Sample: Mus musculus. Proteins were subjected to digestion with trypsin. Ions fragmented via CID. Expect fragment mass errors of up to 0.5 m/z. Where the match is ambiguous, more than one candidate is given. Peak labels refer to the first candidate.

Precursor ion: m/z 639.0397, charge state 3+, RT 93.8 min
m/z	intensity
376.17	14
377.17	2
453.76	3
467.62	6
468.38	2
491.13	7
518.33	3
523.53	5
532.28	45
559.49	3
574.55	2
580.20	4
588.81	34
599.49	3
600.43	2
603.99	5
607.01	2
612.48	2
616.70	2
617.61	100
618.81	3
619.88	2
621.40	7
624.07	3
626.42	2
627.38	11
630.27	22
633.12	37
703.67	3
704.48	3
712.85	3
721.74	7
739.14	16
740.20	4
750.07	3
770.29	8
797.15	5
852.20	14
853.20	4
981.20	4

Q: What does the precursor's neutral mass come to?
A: The expression (m/z − 1.00728) × 3 evaluates to 1914.097 Da.

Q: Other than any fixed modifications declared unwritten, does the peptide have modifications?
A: Yes: a TMT 6/10/11-plex tag on the N-terminus and a TMT 6/10/11-plex tag on K13.

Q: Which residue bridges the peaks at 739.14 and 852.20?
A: Measured gap 113.06 versus residue mass 113.08: a match to leucine or isoleucine (L/I).

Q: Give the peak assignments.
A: 376.17 (y1 +K(tmt)), 739.14 (y4 +TFD), 852.20 (y5 +L), 981.20 (y6 +E), 559.49 (y7^2 +H), 616.70 (y8^2 +N), 797.15 (b6), 467.62 (b7^2 +H), 532.28 (b8^2 +E), 588.81 (b9^2 +L), 712.85 (b11^2 +TF), 770.29 (b12^2 +D), 630.27 (b10-H2O^2), 633.12 (p-H2O^3), 377.17 (y1 iso1), 740.20 (y4 iso1), 853.20 (y5 iso1)

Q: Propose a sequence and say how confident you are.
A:
1) (tmt)-IVIAGNHELTFDK(tmt) (0.99)

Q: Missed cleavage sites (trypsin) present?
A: Missed sites: 0.

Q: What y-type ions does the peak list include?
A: y1, y4, y5, y6, y7 and y8.